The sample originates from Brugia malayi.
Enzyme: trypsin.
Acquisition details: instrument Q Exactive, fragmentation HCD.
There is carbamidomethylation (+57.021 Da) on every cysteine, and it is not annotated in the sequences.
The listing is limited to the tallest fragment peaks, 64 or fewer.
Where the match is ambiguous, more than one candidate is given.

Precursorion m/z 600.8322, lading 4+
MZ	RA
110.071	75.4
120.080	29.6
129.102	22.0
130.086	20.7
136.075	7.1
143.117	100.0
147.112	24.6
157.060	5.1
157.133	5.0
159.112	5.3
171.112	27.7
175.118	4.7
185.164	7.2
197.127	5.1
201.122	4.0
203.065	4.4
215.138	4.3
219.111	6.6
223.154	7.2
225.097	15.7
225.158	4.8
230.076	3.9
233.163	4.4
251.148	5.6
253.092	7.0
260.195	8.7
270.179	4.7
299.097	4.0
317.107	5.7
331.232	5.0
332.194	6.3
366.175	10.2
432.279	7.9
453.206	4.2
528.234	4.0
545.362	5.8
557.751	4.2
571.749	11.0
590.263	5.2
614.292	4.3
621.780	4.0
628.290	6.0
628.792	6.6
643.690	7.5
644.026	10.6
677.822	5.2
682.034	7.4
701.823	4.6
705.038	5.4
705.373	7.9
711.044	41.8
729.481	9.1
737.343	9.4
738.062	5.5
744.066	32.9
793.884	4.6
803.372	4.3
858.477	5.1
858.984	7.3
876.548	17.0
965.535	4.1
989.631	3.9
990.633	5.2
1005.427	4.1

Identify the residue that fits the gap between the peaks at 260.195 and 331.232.
Taking the difference yields 71.037, in agreement with alanine (A), residue mass 71.037.

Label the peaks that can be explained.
{"y1 +K": 147.112, "y2 +L": 260.195, "y3 +A": 331.232, "y4 +T": 432.279, "y5 +I": 545.362, "y7 +AL": 729.481, "y8 +F": 876.548, "y9 +L": 989.631, "y15^2": 858.477, "y18^3 +GGV": 643.690, "y19^3 +D": 682.034, "y20^3 +S": 711.044, "y21^3 +V": 744.066, "b2 +GL": 171.112, "b3 +V": 270.179, "y1-H2O": 129.102, "y1-NH3": 130.086, "a2": 143.117, "internal-IT-H2O": 197.127, "internal-SD": 203.065, "internal-IT": 215.138, "internal-FA": 219.111, "internal-HI-CO": 223.154, "internal-HS": 225.097, "internal-DGG": 230.076, "internal-HI": 251.148, "internal-DH": 253.092, "internal-SDGG": 317.107, "internal-LFA": 332.194, "internal-HID": 366.175, "internal-SHID": 453.206, "Imm-H": 110.071, "Imm-F": 120.080, "y18^3 M+1": 644.026, "y15^2 M+1": 858.984}

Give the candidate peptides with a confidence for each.
GLVSDGGVHSHIDHLFALITALK
Confidence in the match: 99%

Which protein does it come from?
2,3-bisphosphoglycerate-independent phosphoglycerate mutase (ipgm-1, Q4VWF8), residues 116 to 138 (other genes whose proteins hold it: 1).

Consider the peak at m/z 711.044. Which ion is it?
Peak m/z 711.044 -> y20^3: the last 20 residues (SDGGVHSHIDHLFALITALK), charge 3+.

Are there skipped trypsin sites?
None were missed.

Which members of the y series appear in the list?
y1, y2, y3, y4, y5, y7, y8, y9, y15, y18, y19, y20 and y21.